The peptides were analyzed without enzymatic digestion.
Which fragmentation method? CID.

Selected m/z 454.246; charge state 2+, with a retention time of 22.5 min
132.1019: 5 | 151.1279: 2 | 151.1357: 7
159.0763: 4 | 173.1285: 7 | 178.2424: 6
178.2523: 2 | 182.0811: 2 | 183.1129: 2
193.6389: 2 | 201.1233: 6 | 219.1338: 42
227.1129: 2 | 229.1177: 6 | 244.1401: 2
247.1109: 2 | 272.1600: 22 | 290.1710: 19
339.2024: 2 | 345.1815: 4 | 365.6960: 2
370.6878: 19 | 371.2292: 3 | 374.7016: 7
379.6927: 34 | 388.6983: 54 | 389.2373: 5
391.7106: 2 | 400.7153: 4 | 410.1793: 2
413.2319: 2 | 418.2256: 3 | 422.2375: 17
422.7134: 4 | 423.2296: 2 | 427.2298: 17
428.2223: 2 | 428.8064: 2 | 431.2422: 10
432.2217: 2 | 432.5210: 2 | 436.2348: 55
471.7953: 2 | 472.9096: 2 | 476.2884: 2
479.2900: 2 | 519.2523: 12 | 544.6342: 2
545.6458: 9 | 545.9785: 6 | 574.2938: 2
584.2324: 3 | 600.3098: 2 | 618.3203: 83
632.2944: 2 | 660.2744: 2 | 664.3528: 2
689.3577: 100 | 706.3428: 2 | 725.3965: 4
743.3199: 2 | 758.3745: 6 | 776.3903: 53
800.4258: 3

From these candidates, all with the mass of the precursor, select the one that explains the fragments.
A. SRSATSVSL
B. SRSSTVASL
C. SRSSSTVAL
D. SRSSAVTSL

Chosen: B (SRSSTVASL). Ion matches (b and y): 8 for A, 12 for B, 5 for C and 8 for D.

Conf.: 0.99
Fragment matches: {"y1": 132.1019, "internal AS": 159.0763, "y2-H2O": 201.1233, "y2": 219.1338, "b2-NH3": 227.1129, "b2": 244.1401, "y3-H2O": 272.1600, "y3": 290.1710, "b7²⁺": 345.1815, "y4-H2O": 371.2292, "b8-H2O²⁺": 379.6927, "b8²⁺": 388.6983, "y4": 389.2373, "internal RSST": 432.2217, "b5": 519.2523, "b6-H2O": 600.3098, "b6": 618.3203, "y7": 664.3528, "b7": 689.3577, "b8-H2O": 758.3745, "b8": 776.3903}